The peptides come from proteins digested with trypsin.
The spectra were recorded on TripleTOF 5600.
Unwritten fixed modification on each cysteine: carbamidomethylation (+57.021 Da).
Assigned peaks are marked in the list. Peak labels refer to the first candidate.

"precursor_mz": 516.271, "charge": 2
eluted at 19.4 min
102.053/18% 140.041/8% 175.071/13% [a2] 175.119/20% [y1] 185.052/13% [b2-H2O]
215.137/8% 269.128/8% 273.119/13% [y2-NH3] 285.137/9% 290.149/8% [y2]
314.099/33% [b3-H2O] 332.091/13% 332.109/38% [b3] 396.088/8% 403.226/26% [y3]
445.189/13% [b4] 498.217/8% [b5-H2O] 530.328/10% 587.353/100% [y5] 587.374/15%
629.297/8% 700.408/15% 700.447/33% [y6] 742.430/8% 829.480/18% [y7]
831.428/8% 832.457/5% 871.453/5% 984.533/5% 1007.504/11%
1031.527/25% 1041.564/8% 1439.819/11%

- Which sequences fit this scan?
  DSEIAILDR
How sure: secure